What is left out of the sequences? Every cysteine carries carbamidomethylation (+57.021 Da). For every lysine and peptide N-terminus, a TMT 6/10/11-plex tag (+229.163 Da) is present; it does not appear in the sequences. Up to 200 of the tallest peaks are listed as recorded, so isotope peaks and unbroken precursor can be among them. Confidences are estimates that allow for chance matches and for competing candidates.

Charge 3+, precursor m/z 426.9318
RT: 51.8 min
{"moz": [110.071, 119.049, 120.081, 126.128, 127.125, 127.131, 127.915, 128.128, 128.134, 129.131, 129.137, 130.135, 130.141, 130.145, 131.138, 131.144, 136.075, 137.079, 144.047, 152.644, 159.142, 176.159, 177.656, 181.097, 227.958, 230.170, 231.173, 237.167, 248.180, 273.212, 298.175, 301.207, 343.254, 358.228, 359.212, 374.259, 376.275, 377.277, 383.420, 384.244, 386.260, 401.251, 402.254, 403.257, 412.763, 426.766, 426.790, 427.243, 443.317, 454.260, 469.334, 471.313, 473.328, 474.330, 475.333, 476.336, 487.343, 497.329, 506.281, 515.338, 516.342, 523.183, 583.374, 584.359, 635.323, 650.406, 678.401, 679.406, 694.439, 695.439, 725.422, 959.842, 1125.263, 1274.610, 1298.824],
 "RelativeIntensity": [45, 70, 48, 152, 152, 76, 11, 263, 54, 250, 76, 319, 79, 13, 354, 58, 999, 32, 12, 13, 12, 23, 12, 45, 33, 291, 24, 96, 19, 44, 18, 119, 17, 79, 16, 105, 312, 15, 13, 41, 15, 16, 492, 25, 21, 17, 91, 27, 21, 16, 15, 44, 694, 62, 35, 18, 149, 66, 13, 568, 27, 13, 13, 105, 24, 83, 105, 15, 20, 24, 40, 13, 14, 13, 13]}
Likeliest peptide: ATLYQPK (99%)
Mods: only the fixed ones | Theoretical neutral mass: 1277.7749 Da | Mass error: -1.1 ppm | Explained intensity: 87% | Bonds covered: 6 of 6 | Precursor neutral mass: 1277.774 Da
Explained peaks: 136.075 (imm(Y)); 473.328 (y2); 515.338 (b3); 402.254 (b2); 131.138 (tag reporter); 130.135 (tag reporter); 376.275 (y1); 230.170 (tag ion); 128.128 (tag reporter); 129.131 (tag reporter); 127.125 (tag reporter); 126.128 (tag reporter); 487.343 (a3); 301.207 (b1); 374.259 (a2); 678.401 (b4); 584.359 (y3-NH3); 237.167 (y2 2+); 650.406 (a4); 130.141 (tag reporter); 127.131 (tag reporter); 129.137 (tag reporter); 497.329 (b3-H2O); 474.330 (y2 13C); 131.144 (tag reporter); 128.134 (tag reporter); 273.212 (a1); 384.244 (b2-H2O); 475.333 (y2 13C2); 137.079 (imm(Y) 13C); 516.342 (b3 13C); 403.257 (b2 13C); 231.173 (tag ion 13C); 476.336 (y2 13C3); 377.277 (y1 13C); 679.406 (b4 13C); 130.145 (tag reporter); 583.374 (y3-H2O)

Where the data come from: The sample analysed here came from Drosophila melanogaster. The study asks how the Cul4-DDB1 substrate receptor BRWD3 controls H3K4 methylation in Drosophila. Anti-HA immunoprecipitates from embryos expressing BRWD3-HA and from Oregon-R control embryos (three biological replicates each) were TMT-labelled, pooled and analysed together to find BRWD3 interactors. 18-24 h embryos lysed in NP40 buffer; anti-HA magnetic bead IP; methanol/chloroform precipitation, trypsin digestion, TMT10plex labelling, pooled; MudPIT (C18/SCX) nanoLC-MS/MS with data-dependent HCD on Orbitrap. Experimental condition: material: embryos; time: 18-24 h after egg laying; extract: anti-HA immunoprecipitation; mixed conditions: BRWD3-HA IP and Oregon-R control IP, 3 replicates each. Proteins were cut into peptides with trypsin. Instrument = Orbitrap Fusion; fragmentation = HCD.